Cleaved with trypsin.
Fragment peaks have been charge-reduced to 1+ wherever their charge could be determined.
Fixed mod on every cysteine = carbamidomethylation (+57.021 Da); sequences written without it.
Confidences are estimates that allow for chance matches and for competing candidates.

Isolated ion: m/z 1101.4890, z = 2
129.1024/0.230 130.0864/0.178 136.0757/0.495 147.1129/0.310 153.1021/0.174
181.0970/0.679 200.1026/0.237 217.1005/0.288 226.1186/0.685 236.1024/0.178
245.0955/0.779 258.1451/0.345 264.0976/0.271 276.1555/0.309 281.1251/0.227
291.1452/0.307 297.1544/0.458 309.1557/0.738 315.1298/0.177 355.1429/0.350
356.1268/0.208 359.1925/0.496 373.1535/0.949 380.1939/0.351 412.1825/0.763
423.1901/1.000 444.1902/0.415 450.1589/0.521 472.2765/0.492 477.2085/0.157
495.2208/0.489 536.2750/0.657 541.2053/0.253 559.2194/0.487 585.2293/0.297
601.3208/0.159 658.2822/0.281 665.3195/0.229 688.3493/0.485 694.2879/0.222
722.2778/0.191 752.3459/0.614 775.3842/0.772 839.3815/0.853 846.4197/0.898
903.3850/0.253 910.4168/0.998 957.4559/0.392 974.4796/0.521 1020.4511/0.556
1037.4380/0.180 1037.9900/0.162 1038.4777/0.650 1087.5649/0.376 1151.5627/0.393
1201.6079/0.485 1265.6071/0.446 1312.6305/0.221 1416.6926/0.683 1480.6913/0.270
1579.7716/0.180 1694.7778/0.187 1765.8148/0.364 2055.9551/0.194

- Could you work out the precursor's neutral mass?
  2200.963 Da, i.e. (m/z − 1.00728) × 2.

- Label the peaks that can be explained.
  y1-H2O = 129.1024; y1-NH3 = 130.0864; Imm-Y = 136.0757; y1 = 147.1129; b2-CH4SO = 181.0970; internal QA = 200.1026; a2 = 217.1005; internal PQ = 226.1186; b2 = 245.0955; y2-H2O = 258.1451; y2 = 276.1555; internal PQA = 297.1544; b3-CH4SO = 309.1557; internal QAD = 315.1298; b3-H2O = 355.1429; b3-NH3 = 356.1268; y3-CH4SO = 359.1925; b3 = 373.1535; b4-CH4SO = 380.1939; internal PQAD = 412.1825; y3 = 423.1901; b4 = 444.1902; y4-CH4SO = 472.2765; b5-CH4SO = 495.2208; y4 = 536.2750; b5-H2O = 541.2053; b5 = 559.2194; y5-CH4SO = 601.3208; b6-CH4SO = 658.2822; y5 = 665.3195; y6-CH4SO = 688.3493; a6 = 694.2879; b6 = 722.2778; y6 = 752.3459; y7-CH4SO = 775.3842; y7 = 839.3815; y8-CH4SO = 846.4197; y8 = 910.4168; y9-CH4SO = 974.4796; y9 = 1038.4777; y10-CH4SO = 1087.5649; y10 = 1151.5627; y11-CH4SO = 1201.6079; y11 = 1265.6071; y13-CH4SO = 1416.6926; y13 = 1480.6913; y15-CH4SO = 1694.7778; y16-CH4SO = 1765.8148

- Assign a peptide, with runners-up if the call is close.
  1. M[+15.9949]PQADYSQNLQASSELM[+15.9949]EK (prob. 0.99)

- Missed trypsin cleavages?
  None present.

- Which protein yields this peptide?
  SFRICE_027072 (SFRICE_027072, A0A2H1WIG8, Spodoptera frugiperda), residues 479 to 497.

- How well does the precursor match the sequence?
  The calculated m/z comes out at 1101.4881, for an error of +0.8 ppm.

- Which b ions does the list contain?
  b2, b3, b4, b5 and b6.